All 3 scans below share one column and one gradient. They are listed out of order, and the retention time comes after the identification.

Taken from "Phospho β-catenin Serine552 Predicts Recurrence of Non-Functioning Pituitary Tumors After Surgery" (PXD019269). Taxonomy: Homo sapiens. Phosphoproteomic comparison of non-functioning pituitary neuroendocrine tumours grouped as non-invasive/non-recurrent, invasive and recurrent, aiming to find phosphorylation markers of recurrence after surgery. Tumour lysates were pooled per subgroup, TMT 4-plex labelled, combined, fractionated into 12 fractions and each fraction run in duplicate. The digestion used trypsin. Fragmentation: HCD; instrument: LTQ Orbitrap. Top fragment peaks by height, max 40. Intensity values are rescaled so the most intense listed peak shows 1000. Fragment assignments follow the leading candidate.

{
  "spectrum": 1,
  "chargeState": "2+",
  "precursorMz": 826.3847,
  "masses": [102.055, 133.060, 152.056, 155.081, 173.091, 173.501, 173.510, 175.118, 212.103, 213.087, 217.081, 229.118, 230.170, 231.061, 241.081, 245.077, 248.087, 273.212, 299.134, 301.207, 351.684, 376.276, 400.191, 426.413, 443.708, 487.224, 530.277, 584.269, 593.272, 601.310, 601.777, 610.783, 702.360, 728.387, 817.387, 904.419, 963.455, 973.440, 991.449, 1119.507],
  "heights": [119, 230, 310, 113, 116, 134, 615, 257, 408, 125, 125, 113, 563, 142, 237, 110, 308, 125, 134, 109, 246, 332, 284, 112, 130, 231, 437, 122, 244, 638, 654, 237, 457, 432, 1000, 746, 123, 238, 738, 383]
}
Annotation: 133.060 (y1) | 248.087 (y2) | 301.207 (b1) | 530.277 (b4) | 601.310 (b5) | 702.360 (b6) | 817.387 (b7) | 904.419 (b8) | 991.449 (b9) | 1119.507 (b10) | 231.061 (y2-NH3) | 973.440 (b9-H2O) | 273.212 (a1) | 963.455 (a9) | 155.081 (internal AT-H2O) | 173.091 (internal AT) | 217.081 (internal TD) | 229.118 (internal LD) | 230.170 (whole tag)
Rank 1: [+229.1629]-AGGDATDSSQTALDN
Match probability: 99%
Recorded at 23.4 min

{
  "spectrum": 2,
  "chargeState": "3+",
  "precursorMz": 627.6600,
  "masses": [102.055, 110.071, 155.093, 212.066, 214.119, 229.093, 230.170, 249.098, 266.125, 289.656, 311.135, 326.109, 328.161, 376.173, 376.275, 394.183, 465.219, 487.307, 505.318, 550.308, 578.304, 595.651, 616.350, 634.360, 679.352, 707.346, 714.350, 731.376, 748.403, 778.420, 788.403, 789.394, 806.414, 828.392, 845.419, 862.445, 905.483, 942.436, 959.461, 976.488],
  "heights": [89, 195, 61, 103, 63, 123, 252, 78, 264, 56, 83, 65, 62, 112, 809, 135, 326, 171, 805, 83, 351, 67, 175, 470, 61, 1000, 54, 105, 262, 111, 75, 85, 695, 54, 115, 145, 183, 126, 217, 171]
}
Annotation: 376.275 (y1) | 505.318 (y2) | 634.360 (y3) | 748.403 (y4) | 862.445 (y5) | 976.488 (y6) | 266.125 (b2) | 394.183 (b3) | 465.219 (b4) | 578.304 (b5) | 289.656 (b5 2+) | 707.346 (b6) | 806.414 (b7) | 905.483 (b8) | 487.307 (y2-H2O) | 616.350 (y3-H2O) | 731.376 (y4-NH3) | 845.419 (y5-NH3) | 959.461 (y6-NH3) | 249.098 (b2-NH3) | 376.173 (b3-H2O) | 788.403 (b7-H2O) | 789.394 (b7-NH3) | 550.308 (a5) | 679.352 (a6) | 778.420 (a7) | 214.119 (internal VN) | 229.093 (internal NN) | 328.161 (internal QQA) | 102.055 (immonium E) | 110.071 (immonium H) | 230.170 (whole tag)
Rank 1: HQQALEVVNNNEEK[+229.1629]
Match probability: 99%
Recorded at 26.9 min

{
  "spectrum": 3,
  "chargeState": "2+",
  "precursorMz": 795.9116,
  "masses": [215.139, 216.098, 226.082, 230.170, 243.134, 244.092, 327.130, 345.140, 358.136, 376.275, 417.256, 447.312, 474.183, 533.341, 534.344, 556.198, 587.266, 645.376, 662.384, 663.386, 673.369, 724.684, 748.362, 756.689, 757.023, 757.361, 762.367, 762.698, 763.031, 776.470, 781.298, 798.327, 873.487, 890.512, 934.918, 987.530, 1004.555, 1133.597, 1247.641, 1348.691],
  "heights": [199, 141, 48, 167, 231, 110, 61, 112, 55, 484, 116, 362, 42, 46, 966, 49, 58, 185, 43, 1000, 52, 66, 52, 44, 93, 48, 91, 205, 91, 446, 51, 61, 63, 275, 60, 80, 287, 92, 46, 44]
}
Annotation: 376.275 (y1) | 447.312 (y2) | 534.344 (y3) | 663.386 (y4) | 776.470 (y5) | 890.512 (y6) | 1004.555 (y7) | 1133.597 (y8) | 1247.641 (y9) | 1348.691 (y10) | 243.134 (b2) | 587.266 (b5) | 645.376 (y4-H2O) | 873.487 (y6-NH3) | 987.530 (y7-NH3) | 798.327 (b7-NH3) | 215.139 (a2) | 216.098 (internal TN) | 226.082 (internal NE-H2O) | 244.092 (internal NE) | 327.130 (internal ETN-H2O) | 345.140 (internal ETN) | 358.136 (internal NEN) | 474.183 (internal ETNE) | 230.170 (whole tag)
Rank 1: IETNENNLESAK[+229.1629]
Match probability: 99%
Recorded at 26.6 min